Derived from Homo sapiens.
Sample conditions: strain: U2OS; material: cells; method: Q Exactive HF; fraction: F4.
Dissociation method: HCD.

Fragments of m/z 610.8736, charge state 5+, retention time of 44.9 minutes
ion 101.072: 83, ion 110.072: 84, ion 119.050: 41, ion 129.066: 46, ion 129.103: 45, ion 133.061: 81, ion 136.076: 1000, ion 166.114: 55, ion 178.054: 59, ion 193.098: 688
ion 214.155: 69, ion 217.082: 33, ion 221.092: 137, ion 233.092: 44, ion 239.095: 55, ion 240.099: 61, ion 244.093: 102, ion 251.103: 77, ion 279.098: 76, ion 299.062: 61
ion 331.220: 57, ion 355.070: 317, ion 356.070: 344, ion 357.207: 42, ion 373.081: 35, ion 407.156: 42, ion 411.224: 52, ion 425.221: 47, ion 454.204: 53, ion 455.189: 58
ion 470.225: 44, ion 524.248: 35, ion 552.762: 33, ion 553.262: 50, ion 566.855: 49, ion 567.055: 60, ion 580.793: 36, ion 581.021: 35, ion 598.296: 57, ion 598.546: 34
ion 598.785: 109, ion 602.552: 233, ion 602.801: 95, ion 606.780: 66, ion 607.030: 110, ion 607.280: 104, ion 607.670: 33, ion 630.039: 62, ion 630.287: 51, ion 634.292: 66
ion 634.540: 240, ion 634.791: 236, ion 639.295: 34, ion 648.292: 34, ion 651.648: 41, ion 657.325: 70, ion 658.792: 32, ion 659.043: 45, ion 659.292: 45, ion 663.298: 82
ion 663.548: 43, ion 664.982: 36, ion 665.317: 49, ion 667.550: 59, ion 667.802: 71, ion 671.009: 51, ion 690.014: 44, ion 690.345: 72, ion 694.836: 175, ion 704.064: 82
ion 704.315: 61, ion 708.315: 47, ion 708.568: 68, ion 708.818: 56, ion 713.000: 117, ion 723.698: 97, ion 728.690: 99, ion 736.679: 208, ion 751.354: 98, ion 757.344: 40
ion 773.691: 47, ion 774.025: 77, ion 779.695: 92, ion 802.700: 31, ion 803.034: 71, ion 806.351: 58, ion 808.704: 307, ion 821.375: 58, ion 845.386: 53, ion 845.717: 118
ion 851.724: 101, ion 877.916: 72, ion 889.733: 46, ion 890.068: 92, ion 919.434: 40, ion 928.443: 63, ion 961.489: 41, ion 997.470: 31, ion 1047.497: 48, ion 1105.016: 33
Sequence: GYYN[Deamidated]QSEAGSHTLQWMHGC[Carbamidomethyl]ELGPDRR, 60%; or GYYNQ[Deamidated]SEAGSHTLQWMHGC[Carbamidomethyl]ELGPDRR, 30%; or GYYNQSEAGSHTLQWMHGC[Carbamidomethyl]ELGPDRR with an M+1 precursor, 5%
Fragment annotation, taking the likeliest candidate: [(101.072, "immonium Q"), (110.072, "immonium H"), (136.076, "immonium Y"), (166.114, "y(2)++"), (193.098, "a(2)"), (221.092, "b(2)"), (331.220, "y(2)"), (357.207, "y(6)++"), (407.156, "int(YN[Deamidated]Q)"), (455.189, "int(WMH)"), (566.855, "y(24)^5"), (567.055, "y(24)^5 M+1"), (598.785, "y(10)++"), (664.982, "y(16)+++"), (665.317, "y(16)+++ M+1"), (713.000, "y(18)+++"), (736.679, "y(19)+++"), (757.344, "y(12)++"), (779.695, "y(20)+++"), (808.704, "y(21)+++"), (821.375, "y(13)++"), (877.916, "y(14)++"), (889.733, "y(23)+++"), (890.068, "y(23)+++ M+1"), (919.434, "y(15)-H2O++"), (928.443, "y(15)++")]